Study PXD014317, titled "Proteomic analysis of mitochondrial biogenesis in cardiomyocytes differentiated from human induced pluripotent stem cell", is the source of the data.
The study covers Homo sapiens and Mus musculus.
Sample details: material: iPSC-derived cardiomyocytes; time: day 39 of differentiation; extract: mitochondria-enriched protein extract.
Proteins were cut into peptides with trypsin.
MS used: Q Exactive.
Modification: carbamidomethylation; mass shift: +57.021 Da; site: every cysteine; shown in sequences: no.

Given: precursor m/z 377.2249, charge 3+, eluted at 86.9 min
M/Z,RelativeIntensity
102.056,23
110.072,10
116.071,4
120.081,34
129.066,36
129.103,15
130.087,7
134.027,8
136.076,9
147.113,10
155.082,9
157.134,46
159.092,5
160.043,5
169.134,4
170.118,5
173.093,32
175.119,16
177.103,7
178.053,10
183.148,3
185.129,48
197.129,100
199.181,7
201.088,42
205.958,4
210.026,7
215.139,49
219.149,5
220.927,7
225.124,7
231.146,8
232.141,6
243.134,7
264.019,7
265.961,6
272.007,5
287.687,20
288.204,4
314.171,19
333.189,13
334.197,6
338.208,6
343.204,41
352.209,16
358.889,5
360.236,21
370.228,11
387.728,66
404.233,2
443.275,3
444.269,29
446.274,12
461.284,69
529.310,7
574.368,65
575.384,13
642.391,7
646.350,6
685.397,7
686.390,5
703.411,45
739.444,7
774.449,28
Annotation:
y1 +K 147.113
y3 +GR 360.236
y4 +T 461.284
y4^2 231.146
y5 +L 574.368
y5^2 287.687
y6 +E 703.411
y6^2 352.209
y7 +A 774.449
y7^2 387.728
y8^2 +L 444.269
b2 +EI 243.134
y1-H2O 129.103
y1-NH3 130.087
y4-H2O 443.275
y6-H2O 685.397
y6-NH3 686.390
b2-H2O 225.124
b3-H2O 338.208
a1 102.056
a2 215.139
internal-LA-CO 157.134
internal-AE-CO 173.093
internal-LA 185.129
internal-AE 201.088
internal-LAE 314.171
Candidate: EILAELTGRK (confidence 99%)
Mods: none; Theoretical neutral mass: 1128.6503 Da; Matched intensity: 60%; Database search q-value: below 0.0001; Source protein: Pyruvate dehydrogenase E1 component subunit alpha, somatic form, mitochondrial (PDHA1, P08559)